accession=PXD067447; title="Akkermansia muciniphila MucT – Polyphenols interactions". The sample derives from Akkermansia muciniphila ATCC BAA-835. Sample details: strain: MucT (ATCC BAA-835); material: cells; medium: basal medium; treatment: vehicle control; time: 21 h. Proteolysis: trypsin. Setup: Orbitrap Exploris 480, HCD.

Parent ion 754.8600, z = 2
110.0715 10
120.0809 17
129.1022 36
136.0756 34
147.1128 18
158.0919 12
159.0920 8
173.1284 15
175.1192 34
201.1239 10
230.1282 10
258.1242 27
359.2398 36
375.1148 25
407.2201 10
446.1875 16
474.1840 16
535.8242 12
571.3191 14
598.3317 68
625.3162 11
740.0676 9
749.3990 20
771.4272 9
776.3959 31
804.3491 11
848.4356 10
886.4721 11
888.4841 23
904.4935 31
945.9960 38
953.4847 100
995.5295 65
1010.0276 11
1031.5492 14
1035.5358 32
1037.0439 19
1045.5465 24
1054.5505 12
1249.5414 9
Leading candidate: SGDDVMKAMQDALK, 99%
Chemical formula: C61H105N17O23S2 | Error: +2.9 ppm | Intensity explained: 26% | Bonds covered: 7 of 13 | Species: Akkermansia muciniphila | Precursor neutral mass: 1507.705 Da
Ion assignments: y1 147.1128, y7 776.3959, y8 904.4935, y9 1035.5358, y11^2+ 625.3162, b4 375.1148, b5 474.1840, b8 804.3491, y1-H2O 129.1022, y8-H2O 886.4721, a5 446.1875